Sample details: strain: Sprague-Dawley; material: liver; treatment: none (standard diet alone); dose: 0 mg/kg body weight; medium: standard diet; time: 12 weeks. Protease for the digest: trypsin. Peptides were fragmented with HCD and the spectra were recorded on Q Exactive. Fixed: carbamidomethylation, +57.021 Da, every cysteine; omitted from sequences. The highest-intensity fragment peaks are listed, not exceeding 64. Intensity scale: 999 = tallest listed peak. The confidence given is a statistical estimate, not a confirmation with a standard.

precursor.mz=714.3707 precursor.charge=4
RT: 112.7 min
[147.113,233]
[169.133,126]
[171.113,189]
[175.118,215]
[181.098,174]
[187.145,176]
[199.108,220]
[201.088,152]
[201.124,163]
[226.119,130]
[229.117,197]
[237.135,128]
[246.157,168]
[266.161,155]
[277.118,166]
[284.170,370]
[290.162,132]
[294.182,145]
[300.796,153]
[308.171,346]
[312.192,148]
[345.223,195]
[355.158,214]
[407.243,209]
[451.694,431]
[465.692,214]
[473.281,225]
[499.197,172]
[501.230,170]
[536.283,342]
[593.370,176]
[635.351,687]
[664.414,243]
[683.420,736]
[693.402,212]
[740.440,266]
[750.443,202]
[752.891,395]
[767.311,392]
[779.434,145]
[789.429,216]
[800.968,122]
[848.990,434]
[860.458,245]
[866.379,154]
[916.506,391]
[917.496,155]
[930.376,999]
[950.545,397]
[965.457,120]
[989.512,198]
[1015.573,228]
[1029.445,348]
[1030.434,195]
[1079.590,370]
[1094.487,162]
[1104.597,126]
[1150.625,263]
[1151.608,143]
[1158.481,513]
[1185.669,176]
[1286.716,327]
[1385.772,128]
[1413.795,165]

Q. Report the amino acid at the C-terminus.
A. Lysine (K).

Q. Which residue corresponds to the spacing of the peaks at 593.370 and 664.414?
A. A residue mass of 71.037, that of alanine (A), matches the observed gap of 71.044.

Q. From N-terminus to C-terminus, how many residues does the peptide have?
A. It contains 26 residues.

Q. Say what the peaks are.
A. 930.376 = b(8); 635.351 = y(12)-NH3++; 1158.481 = b(10); 848.990 = y(16)++; 767.311 = b(7); 916.506 = y(8); 284.170 = y(2); 1029.445 = b(9); 1286.716 = y(12); 664.414 = y(6); 147.113 = y(1); 1015.573 = y(9); 465.692 = b(8)++; 693.402 = y(13)++; 1185.669 = y(11); 593.370 = y(5); 499.197 = b(4); 1094.487 = b(10)-CH4SO; 266.161 = y(2)-H2O; 866.379 = b(8)-CH4SO; 312.192 = PTI internal; 779.434 = y(7); 294.182 = PTI-H2O internal; 1385.772 = y(13)

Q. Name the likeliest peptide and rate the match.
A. VM(ox)DHPGNYVEPTIVTGLVHDAPIVHK 0.99

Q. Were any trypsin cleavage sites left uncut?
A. Zero.